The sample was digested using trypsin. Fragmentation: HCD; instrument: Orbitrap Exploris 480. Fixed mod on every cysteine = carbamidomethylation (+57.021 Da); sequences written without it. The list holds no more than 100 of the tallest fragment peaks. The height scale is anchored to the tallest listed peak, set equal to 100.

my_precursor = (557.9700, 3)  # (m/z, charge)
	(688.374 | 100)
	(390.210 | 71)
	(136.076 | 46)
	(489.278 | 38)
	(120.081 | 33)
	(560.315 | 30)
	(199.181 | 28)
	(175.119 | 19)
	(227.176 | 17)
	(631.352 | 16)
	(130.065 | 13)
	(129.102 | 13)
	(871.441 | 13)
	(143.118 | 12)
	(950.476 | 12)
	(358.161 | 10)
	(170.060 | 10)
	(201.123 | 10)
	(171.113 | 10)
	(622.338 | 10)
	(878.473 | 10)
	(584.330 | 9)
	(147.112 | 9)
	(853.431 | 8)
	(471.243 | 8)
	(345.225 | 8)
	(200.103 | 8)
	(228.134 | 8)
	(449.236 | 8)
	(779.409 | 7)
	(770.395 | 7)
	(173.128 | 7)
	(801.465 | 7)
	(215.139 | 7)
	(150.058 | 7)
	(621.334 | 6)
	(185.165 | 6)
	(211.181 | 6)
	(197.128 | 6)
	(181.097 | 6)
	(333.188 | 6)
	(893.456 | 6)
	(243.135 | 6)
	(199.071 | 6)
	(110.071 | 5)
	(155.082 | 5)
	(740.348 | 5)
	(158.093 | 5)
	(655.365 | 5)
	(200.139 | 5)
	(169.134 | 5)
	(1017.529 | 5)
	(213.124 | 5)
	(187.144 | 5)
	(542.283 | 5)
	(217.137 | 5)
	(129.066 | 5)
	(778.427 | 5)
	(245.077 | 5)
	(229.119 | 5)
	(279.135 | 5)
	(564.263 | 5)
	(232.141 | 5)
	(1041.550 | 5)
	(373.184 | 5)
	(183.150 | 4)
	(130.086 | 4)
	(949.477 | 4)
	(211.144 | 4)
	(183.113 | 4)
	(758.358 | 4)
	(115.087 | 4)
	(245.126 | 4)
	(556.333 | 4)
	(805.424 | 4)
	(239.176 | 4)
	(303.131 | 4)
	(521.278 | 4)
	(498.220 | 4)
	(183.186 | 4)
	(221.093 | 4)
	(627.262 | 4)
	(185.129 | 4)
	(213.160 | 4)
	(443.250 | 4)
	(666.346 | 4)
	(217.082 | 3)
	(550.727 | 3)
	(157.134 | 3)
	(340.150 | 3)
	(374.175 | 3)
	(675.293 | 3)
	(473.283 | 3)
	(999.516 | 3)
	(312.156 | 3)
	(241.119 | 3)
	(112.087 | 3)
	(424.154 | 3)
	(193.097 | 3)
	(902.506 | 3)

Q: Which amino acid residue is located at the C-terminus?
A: Residue: arginine (R).

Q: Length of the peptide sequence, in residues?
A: Peptide length = 17 residues.

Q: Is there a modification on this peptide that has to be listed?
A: No modification to report.

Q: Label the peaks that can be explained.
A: imm R-NH3 at 112.087, GA internal at 129.066, IG-CO internal at 143.118, LA-CO internal at 157.134, y1-NH3 at 158.093, IG internal at 171.113, y1 at 175.119, LA internal at 185.129, TI-CO internal at 187.144, TI-H2O internal at 197.128, DT-H2O internal at 199.071, a2 at 199.181, GAA internal at 200.103, DL-CO internal at 201.123, TI internal at 215.139, DT internal at 217.082, b2 at 227.176, AVG internal at 228.134, DL internal at 229.119, LE internal at 243.135, ED internal at 245.077, y2-NH3 at 245.126, y3 at 333.188, LED-H2O internal at 340.150, LED internal at 358.161, y4-NH3 at 373.184, y4 at 390.210, a4 at 443.250, b4 at 471.243, y5 at 489.278, a5 at 556.333, y6 at 560.315, b5 at 584.330, y7 at 631.352, b6 at 655.365, y8 at 688.374, b7 at 770.395, y9 at 801.465, b8-H2O at 853.431, b8 at 871.441, y10 at 902.506, y11-H2O at 999.516, y11 at 1017.529, b10 at 1041.550

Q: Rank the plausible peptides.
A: ILEDLADTIGAAVGASR
Confidence: 0.99
Alternatives: none

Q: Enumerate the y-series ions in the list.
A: y1, y3, y4, y5, y6, y7, y8, y9, y10 and y11.